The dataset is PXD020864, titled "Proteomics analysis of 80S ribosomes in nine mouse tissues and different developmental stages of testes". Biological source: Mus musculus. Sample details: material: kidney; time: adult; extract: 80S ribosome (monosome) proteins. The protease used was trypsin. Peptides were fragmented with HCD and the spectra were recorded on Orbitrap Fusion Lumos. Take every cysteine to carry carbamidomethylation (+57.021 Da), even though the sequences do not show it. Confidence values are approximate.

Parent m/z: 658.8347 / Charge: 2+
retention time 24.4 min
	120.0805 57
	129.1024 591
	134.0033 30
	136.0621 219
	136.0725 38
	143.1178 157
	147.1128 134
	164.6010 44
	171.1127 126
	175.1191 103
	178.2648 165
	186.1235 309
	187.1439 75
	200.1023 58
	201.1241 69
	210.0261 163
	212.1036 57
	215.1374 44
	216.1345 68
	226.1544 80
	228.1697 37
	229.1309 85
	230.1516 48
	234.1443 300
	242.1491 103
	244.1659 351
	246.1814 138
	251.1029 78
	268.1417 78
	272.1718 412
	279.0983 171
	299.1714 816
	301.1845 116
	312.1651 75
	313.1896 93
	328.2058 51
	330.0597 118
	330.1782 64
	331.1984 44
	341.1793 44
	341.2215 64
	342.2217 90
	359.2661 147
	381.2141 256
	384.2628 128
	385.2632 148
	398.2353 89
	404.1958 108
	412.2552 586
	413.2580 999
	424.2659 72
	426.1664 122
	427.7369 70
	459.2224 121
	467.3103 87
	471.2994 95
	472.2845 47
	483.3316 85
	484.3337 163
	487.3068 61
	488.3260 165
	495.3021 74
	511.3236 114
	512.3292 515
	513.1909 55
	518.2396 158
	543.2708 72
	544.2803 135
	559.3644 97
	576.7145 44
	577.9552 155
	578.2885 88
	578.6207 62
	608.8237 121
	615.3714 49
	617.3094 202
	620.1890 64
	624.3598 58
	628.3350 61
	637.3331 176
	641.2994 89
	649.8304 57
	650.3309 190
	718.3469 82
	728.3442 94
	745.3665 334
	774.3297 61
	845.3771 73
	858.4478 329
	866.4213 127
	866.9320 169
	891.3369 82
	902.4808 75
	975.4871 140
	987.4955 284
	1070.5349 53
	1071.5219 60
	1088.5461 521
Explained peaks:
y1 147.11
y2 244.17
y3 404.20
y4 518.24
y5 617.31
y6 745.37
y7 858.45
y8 987.50
y9 1088.55
y10²⁺ 608.82
b2 229.13
b3 330.18
b4 459.22
y1-H2O 129.10
y2-H2O 226.15
y6-NH3 728.34
y9-H2O 1070.53
y9-NH3 1071.52
b2-NH3 212.10
b3-H2O 312.17
p-H2O²⁺ 649.83
p-NH3²⁺ 650.33
int IQV 341.22
Hits:
- [+43.0058]-GKTEIQVNCPK	0.50
- GK[+43.0058]TEIQVNCPK	0.35
From protein: Synaptophysin-like protein 1 (Sypl1, O09117); Neutral mass: 1315.655 Da